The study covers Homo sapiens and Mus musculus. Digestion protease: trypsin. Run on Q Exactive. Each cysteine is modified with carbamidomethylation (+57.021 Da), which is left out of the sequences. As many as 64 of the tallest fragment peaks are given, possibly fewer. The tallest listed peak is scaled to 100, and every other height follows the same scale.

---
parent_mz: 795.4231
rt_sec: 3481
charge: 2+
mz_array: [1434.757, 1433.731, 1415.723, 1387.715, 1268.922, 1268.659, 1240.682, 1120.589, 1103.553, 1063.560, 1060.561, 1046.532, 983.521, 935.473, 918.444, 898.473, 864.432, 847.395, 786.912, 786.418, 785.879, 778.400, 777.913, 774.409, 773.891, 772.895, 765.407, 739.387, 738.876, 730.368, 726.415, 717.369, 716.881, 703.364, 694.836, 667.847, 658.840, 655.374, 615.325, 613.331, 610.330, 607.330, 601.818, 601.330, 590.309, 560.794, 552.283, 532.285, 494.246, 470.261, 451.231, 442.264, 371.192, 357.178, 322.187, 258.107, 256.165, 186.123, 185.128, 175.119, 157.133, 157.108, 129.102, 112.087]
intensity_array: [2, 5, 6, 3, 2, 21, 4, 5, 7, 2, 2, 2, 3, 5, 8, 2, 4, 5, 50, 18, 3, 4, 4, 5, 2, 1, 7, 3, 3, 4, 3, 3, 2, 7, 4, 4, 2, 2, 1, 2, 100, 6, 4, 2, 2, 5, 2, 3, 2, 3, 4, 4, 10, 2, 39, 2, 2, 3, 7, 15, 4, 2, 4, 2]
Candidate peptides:
1) LAADVGKAGAEREFR, 99%
PTMs: none | Chemical formula: C68H112N22O22 | Calculated mass: 1588.8322 Da | Bonds covered: 12 of 14 | Protein match: ADP/ATP translocase 2 (SLC25A5, P05141) | Taxon: Homo sapiens | Measured neutral mass: 1588.832 Da | Residues the ladder does not order: G9-E11
Ions assigned: y11++ (610.330), precursor-NH3++ (786.912), y2+ (322.187), b13+ (1268.659), precursor-H2O++ (786.418), y1+ (175.119), b4+ (371.192), y8-NH3+ (918.444), b2+ (185.128), y13++ (703.364), y10-NH3+ (1103.553), y4+ (607.330), b14+ (1415.723), y10+ (1120.589), y10++ (560.794), y7-NH3+ (847.395), y8+ (935.473), y12++ (667.847), y3+ (451.231), y7+ (864.432), y11-NH3++ (601.818), a5+ (442.264), y14-NH3++ (730.368), a2+ (157.133), b5+ (470.261), y13-H2O+ (1387.715), b8+ (726.415), b11+ (983.521), y14++ (738.876), y9++ (532.285), internal GK (186.123), y12-H2O++ (658.840), internal AADV (357.178), y9-NH3+ (1046.532), b3+ (256.165), y9+ (1063.560), y4-NH3+ (590.309), b7+ (655.374), y1-H2O+ (157.108), internal AAD (258.107), imm(R-NH3) (112.087), y11-H2O++ (601.330), y10-NH3++ (552.283)